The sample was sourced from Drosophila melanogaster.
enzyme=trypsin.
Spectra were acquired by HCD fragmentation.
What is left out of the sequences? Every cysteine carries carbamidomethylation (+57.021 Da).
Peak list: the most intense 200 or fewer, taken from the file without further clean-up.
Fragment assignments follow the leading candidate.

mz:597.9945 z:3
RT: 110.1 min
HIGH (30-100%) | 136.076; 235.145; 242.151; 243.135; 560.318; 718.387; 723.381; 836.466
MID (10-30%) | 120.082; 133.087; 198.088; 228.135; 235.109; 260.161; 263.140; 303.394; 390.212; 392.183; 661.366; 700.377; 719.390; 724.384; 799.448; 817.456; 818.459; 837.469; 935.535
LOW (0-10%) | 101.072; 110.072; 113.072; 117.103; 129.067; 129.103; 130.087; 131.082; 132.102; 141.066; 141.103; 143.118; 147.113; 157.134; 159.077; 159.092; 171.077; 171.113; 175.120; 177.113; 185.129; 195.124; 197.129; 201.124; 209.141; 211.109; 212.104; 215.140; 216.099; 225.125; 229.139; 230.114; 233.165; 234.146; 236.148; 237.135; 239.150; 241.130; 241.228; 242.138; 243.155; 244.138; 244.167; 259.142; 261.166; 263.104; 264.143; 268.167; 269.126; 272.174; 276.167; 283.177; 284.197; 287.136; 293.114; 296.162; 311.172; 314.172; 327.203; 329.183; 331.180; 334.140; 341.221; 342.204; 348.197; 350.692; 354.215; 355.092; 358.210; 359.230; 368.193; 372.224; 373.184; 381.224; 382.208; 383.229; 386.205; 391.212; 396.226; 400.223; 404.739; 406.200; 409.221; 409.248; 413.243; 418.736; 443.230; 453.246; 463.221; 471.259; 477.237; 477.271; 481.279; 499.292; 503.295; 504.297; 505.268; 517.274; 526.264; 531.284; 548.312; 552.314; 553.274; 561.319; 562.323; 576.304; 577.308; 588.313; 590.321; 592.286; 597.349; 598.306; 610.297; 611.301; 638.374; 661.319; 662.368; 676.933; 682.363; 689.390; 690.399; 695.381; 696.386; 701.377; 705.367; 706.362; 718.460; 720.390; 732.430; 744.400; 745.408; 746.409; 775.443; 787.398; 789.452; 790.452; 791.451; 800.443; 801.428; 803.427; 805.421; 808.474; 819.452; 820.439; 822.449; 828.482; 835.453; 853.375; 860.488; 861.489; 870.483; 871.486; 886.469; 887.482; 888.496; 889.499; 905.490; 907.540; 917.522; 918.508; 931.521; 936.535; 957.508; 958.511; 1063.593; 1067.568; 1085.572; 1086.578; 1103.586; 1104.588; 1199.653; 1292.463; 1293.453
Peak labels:
175.12 y1 +R
276.17 y2 +T
390.21 y3 +N
503.30 y4 +L
560.32 y5 +G
661.37 y6 +T
718.39 y7 +G
817.46 y8 +V
888.50 y9 +A
1103.59 y12 +GGT
263.14 b2 +VY
392.18 b3 +E
505.27 b4 +L
576.30 b5 +A
689.39 b6 +L
803.43 b8 +GG
259.14 y2-17
373.18 y3-17
700.38 y7-18
350.69 y7-18^2
799.45 y8-18
400.22 y8-18^2
870.48 y9-18
1085.57 y12-18
1199.65 y13-17
886.47 b9-18
957.51 b10-18
235.15 a2
477.27 a4
548.31 a5
775.44 a8
131.08 int GT-28
141.07 int GT-18
143.12 int LG-28
157.13 int LA-28
159.08 int GT
171.11 int LG
185.13 int LA
198.09 int NT-18
212.10 int GTA-18
215.14 int EL-28
216.10 int NT
225.13 int EL-18
228.14 int LN
230.11 int GTA
242.15 int ALG
243.14 int EL
287.14 int GGTA
293.11 int YE
296.16 int ELA-18
311.17 int LNT-18
314.17 int ELA
329.18 int LNT
386.21 int TGLN
406.20 int YEL
477.24 int YELA
136.08 immonium Y
229.14 int LN iso1
236.15 a2 iso1
243.16 int ALG iso1
244.14 int EL iso1
264.14 b2 iso1
391.21 y3 iso1
504.30 y4 iso1
561.32 y5 iso1
577.31 b5 iso1
662.37 y6 iso1
690.40 b6 iso1
701.38 y7-18 iso1
719.39 y7 iso1
720.39 y7 iso2
818.46 y8 iso1
871.49 y9-18 iso1
889.50 y9 iso1
958.51 b10-18 iso1
1086.58 y12-18 iso1
1104.59 y12 iso1
Top candidate: VYELALGGTAVGTGLNTR
Probability: 99%
Alternatives: none close
Molecular formula: C78H130N22O26
Calculated monoisotopic mass: 1790.9527 Da
Error: +5.0 ppm
Intensity explained: 56%